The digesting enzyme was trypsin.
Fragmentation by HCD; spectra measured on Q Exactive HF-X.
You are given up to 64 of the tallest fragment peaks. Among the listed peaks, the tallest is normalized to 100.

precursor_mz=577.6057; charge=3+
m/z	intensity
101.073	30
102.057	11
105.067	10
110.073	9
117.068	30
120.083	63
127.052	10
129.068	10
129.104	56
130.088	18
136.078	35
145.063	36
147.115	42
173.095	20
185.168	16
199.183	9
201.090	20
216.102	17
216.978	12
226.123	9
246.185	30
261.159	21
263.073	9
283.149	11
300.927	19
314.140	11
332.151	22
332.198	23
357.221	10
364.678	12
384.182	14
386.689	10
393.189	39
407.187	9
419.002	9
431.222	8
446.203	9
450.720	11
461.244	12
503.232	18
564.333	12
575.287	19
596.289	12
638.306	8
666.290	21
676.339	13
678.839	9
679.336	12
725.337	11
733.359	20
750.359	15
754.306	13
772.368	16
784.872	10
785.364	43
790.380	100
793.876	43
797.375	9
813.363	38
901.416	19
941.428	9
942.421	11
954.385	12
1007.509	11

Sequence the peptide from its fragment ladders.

The precursor's neutral mass is 1729.795 Da, given m/z 577.6057 and charge 3+.

Reading from the C-terminal end, the y series starts at water plus a proton (19.018):
y1 147.115: +128.097 = K
y2 261.159: +114.044 = N
y3 332.198: +71.039 = A
y4 461.244: +129.046 = E
y5 575.287: +114.043 = N
y6 676.339: +101.052 = T
y7 733.359: +57.020 = G
y8 790.380: +57.021 = G
Taking the last y ion from MH+ leaves 940.42 = an unread stretch

b series, N-terminal residue first, counted from a proton (1.007):
b2 145.063: +144.056 = tentatively G + S, order unknown
b ion 503.232: +358.169 = an unread stretch
b ion 666.290: +163.058 = Y
b ion 813.363: +147.073 = F
b ion 941.428: +128.065 = Q

These steps get as far as (144.056 Da)(358.169 Da)YFQGGTNEANK, leaving the gaps open.

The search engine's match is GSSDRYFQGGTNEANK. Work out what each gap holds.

144.056 Da is GS, whose residues add up to 144.053.
358.169 Da is SDR, whose residues add up to 358.160.
Calculated mass 1729.766 Da; observed 1729.795 Da.

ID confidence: secure, 99%
Ion assignments: y8 790.380, immonium F 120.083, y1-H2O 129.104, y14^2 793.876, y14-NH3^2 785.364, y1 147.115, b7 813.363, b2 145.063, immonium Y 136.078, immonium Q 101.073, a2 117.068, y3 332.198, y2 261.159, b6 666.290, internal-EA-CO 173.095, y7 733.359, internal-EA 201.090, y5 575.287, y9-NH3 901.416, y1-NH3 130.088, b5 503.232, internal-TN 216.102, y8-H2O 772.368, y13^2 750.359, y6 676.339, y4 461.244, immonium E 102.057, y9-H2O^2 450.720, y8-H2O^2 386.689, b2-H2O 127.052, y14-H2O^2 784.872, b7^2 407.187, internal-SSDR 446.203, b8 941.428